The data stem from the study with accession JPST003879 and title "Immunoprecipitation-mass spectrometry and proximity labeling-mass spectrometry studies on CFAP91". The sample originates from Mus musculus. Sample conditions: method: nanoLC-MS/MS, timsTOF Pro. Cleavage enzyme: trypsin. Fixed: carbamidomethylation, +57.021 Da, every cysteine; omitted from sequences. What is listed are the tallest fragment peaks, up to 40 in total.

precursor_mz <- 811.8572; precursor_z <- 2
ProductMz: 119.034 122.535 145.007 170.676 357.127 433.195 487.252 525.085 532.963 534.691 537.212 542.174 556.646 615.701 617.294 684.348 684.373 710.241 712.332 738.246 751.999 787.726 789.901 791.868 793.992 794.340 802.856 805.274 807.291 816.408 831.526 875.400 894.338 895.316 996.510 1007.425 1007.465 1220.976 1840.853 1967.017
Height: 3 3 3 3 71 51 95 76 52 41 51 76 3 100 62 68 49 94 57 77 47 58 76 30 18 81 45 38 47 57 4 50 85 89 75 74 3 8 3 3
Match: LANSTEISPDGCACK - very likely
Error: -4.8 ppm; Cleavages seen: 4 of 14; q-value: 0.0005; Protein match: RNA helicase Mov10l1 (Mov10l1, Q99MV5); Location: 310-324; Species: Mus musculus; Neutral mass: 1621.700 Da
Fragment assignments: 894.338 (y8); 1007.425 (y9); 487.252 (b5); 816.408 (b8); 802.856 (parent-H2O++)